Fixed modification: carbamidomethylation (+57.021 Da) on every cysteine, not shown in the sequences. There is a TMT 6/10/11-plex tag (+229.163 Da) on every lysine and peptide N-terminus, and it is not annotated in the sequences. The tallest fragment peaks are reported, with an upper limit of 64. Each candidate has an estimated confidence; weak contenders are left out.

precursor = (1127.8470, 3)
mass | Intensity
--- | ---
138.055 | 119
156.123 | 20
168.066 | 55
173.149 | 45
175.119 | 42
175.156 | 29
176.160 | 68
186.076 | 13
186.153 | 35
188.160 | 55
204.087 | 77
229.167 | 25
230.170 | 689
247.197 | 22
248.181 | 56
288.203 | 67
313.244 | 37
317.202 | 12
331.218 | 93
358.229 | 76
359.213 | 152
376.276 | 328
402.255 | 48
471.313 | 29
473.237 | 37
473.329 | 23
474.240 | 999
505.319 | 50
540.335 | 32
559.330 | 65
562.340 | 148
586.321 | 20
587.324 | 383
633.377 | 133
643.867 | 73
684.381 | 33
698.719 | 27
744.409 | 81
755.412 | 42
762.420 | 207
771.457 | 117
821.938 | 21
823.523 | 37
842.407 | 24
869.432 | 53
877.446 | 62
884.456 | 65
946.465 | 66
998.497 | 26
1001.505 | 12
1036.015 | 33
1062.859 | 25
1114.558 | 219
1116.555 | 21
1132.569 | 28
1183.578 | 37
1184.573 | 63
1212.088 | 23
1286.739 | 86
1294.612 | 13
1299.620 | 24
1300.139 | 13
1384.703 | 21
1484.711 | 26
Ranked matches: no reliable match

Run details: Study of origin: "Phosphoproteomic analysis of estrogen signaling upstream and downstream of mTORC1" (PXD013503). Taxonomy: Homo sapiens. The sample: strain: MCF-7; material: cells; mixed conditions: estrogen; estrogen plus rapamycin. The mass spectrometer was Q Exactive.